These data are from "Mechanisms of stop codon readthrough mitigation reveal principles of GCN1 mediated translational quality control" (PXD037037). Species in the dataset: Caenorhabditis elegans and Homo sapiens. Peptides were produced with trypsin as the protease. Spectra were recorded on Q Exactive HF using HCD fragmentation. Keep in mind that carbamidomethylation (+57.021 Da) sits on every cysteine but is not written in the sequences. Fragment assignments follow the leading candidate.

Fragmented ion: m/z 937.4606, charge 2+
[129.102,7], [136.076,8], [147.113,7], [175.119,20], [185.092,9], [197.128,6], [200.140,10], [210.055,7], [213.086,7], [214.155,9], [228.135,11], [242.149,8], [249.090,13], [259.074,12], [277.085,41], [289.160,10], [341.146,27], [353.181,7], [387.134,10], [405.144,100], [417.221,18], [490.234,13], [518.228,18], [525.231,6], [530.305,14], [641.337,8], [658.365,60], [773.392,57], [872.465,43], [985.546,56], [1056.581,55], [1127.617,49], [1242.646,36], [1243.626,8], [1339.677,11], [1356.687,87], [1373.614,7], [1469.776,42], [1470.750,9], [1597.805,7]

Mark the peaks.
y1 +R 175.12 | y2 +N 289.16 | y3 +Q 417.22 | y4 +L 530.31 | y5 +Q 658.37 | y6 +D 773.39 | y7 +V 872.47 | y8 +L 985.55 | y9 +A 1056.58 | y10 +A 1127.62 | y11 +D 1242.65 | y12 +N 1356.69 | y13 +I 1469.78 | b2 +M(+15.99)E 277.09 | b3 +Q 405.14 | b4 +I 518.23 | y5-NH3 641.34 | b2-CH4SO 213.09 | b2-H2O 259.07 | b3-CH4SO 341.15 | b3-H2O 387.13 | a2 249.09 | a4 490.23 | IN-CO internal 200.14 | QI-CO internal 214.16 | IN internal 228.14 | QI internal 242.15

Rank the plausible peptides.
M(+15.99)EQINDAALVDQLQNR
Match probability: 99%

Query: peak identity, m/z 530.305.
That peak, m/z 530.305, is y4: the last 4 residues (LQNR), charge 1+.